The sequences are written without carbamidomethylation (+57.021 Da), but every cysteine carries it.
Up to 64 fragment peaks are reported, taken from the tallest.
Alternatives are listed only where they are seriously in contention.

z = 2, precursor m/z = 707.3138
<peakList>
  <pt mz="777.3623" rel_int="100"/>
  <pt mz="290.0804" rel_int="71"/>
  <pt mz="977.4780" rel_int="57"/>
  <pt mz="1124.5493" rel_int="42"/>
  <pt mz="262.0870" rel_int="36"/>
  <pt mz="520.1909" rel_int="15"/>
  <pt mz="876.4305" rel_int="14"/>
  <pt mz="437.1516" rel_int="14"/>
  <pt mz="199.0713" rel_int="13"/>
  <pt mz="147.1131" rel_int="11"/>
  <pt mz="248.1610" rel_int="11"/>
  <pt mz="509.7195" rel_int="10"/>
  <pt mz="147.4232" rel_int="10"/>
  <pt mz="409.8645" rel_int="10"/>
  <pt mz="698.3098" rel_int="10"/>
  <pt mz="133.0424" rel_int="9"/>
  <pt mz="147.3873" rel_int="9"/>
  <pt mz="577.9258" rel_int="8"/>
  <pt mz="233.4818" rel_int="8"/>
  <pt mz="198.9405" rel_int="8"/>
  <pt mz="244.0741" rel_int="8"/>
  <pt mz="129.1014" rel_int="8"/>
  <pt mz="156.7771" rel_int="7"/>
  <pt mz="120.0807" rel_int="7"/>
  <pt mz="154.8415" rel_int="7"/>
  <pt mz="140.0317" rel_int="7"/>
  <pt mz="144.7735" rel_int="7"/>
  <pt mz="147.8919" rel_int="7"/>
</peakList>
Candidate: CEFTVGIDDETK (0.99)
Modified residues: only the fixed ones | Intensity explained: 77% | Protein's organism: Trichoplusia ni | Measured neutral mass: 1412.613 Da | Residues the ladder does not order: C1-E2, G6-E10
Explained peaks: {"y7": 777.3623, "b2": 290.0804, "y9": 977.4780, "y10": 1124.5493, "a2": 262.0870, "b4-H2O": 520.1909, "y8": 876.4305, "b3": 437.1516, "y1": 147.1131, "y2": 248.1610, "precursor-H2O(2+)": 698.3098, "a1": 133.0424, "y1-H2O": 129.1014, "imm F": 120.0807}

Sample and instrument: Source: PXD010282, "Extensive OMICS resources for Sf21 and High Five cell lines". Species listed for the study: Spodoptera frugiperda and Trichoplusia ni. Recorded for this sample: strain: High Five; material: cells; extract: tryptic peptides, high pH reversed-phase prefractionated; method: MaxQuant Andromeda peak list, HCD FTMS. The peptides result from digestion with trypsin. Fragments with a clear isotope pattern were recalculated as singly charged ions.